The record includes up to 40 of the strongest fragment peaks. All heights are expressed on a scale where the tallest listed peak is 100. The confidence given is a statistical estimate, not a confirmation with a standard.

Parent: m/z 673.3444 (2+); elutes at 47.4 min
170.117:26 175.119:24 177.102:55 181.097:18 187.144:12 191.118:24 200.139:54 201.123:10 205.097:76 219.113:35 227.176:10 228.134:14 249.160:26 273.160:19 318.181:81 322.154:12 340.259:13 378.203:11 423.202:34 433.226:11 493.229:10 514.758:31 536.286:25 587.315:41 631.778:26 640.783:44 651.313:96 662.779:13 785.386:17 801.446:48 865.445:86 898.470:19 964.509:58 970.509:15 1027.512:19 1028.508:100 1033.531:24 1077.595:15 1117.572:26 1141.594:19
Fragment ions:
- 175.12: y1
- 177.10: a2
- 205.10: b2
- 318.18: b3
- 322.15: y2
- 378.20: int YK[hydroxyisobutyryl]
- 423.20: y3
- 433.23: y6^2+
- 493.23: int YK[hydroxyisobutyryl]D
- 514.76: y7^2+
- 536.29: y4
- 587.32: y5-CH4SO
- 651.31: y5
- 801.45: y6-CH4SO
- 865.45: y6
- 964.51: y7-CH4SO
- 1028.51: y7
- 1077.60: y8-CH4SO
- 1141.59: y8
Hits: {"GFLYK[hydroxyisobutyryl]DITM[Oxidation]R": 0.90}
Monoisotopic mass: 1344.6748 Da; Error: -0.4 ppm; Explained intensity: 64%; Backbone bonds with an ion: 8 of 9; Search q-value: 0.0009; Observed mass: 1344.674 Da

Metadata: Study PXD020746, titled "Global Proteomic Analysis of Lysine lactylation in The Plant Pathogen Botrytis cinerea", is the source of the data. Experimental condition: organism: Botrytis cinerea; strain: B05.10; material: mycelium; genotype: wild type; medium: YEPD; extract: anti-lactyllysine enriched tryptic peptides. The proteins were cleaved with trypsin. Fragment spectra were generated by HCD and measured on Q Exactive HF.